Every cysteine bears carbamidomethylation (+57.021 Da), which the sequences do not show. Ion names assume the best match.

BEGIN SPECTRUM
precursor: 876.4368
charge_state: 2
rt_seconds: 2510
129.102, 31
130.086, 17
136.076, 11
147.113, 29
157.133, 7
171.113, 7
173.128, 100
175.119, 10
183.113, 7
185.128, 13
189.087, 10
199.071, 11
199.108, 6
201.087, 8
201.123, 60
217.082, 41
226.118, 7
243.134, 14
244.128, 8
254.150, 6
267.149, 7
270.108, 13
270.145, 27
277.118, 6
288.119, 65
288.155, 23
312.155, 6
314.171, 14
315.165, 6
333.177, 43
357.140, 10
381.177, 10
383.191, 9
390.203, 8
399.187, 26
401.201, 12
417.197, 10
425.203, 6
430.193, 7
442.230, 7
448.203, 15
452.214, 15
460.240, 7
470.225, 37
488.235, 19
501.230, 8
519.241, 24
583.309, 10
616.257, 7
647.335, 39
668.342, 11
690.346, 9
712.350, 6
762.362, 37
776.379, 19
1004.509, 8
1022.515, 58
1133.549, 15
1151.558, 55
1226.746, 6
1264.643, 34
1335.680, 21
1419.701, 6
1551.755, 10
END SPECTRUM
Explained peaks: 147.11 (y1), 333.18 (y3), 448.20 (y4), 519.24 (y5), 647.34 (y6), 762.36 (y7), 1022.52 (y9), 1151.56 (y10), 1264.64 (y11), 1335.68 (y12), 668.34 (y12 2+), 1551.76 (y14), 776.38 (y14 2+), 201.12 (b2), 288.16 (b3), 417.20 (b4), 488.24 (b5), 1419.70 (b13), 129.10 (y1-H2O), 130.09 (y1-NH3), 315.17 (y3-H2O), 430.19 (y4-H2O), 501.23 (y5-H2O), 1004.51 (y9-H2O), 1133.55 (y10-H2O), 183.11 (b2-H2O), 270.15 (b3-H2O), 399.19 (b4-H2O), 470.23 (b5-H2O), 583.31 (b6-H2O), 712.35 (b7-H2O), 173.13 (a2), 460.24 (a5), 157.13 (int(AL-CO)), 185.13 (int(AL)), 189.09 (int(SE-CO)), 199.07 (int(SE-H2O)), 201.09 (int(EA)), 217.08 (int(SE)), 243.13 (int(LE)), 244.13 (int(DK)), 270.11 (int(SEA-H2O)), 277.12 (int(EF)), 288.12 (int(SEA)), 314.17 (int(EAL)), 390.20 (int(LEF)), 401.20 (int(LSEA))
Best match: SLSEALEFIDKADGEK, high
Formula: C76H122N18O29; Monoisotopic mass: 1750.8625 Da; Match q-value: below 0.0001; Protein: Methyl-accepting chemotaxis protein (VSAL_II0170, B6EQF2)

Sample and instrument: Organism of origin: Aliivibrio salmonicida LFI1238. Proteins were cut into peptides with trypsin. Recorded with HCD fragmentation (instrument: Q Exactive).